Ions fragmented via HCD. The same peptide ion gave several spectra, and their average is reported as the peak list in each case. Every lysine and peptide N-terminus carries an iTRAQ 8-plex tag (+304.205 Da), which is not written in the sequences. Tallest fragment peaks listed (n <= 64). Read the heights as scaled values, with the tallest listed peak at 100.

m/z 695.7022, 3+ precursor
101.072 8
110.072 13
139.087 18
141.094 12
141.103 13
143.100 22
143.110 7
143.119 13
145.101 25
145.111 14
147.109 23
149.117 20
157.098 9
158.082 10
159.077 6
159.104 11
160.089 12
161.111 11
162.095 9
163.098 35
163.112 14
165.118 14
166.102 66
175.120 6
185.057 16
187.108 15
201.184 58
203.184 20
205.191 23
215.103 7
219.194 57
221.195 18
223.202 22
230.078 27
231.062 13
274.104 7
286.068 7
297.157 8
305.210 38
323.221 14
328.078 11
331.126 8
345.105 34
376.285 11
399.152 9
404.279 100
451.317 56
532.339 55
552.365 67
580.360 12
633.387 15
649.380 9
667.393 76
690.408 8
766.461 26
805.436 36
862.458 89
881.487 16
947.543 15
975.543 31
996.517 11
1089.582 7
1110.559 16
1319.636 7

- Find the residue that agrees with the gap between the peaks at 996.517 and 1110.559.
  A difference of 114.042 is observed; it matches asparagine (N), residue mass 114.043.

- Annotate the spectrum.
  b1 = 404.279 | b6 = 862.458 | y3 = 667.393 | y2 = 552.365 | y1 = 451.317 | b2 = 532.339 | tag ion = 305.210 | b5 = 805.436 | internal NN[Deamidated]D = 345.105 | b7 = 975.543 | internal NN[Deamidated] = 230.078 | y4 = 766.461 | y5 = 881.487 | y7 = 1110.559 | b3 = 633.387 | internal DV-CO = 187.108 | a7 = 947.543 | internal N[Deamidated]D = 231.062 | y6 = 996.517 | a1 = 376.285 | y3-H2O = 649.380 | internal TGDG = 331.126 | b4 = 690.408 | Imm-Q = 101.072 | internal DV = 215.103 | b8 = 1089.582 | b10 = 1319.636 | internal TGD = 274.104 | internal TG = 159.077

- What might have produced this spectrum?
  VQTGDGINN[Deamidated]DVDTK 0.95

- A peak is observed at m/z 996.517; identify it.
  The peak at m/z 996.517 belongs to y6, i.e. the last 6 residues (NDVDTK), charge 1+.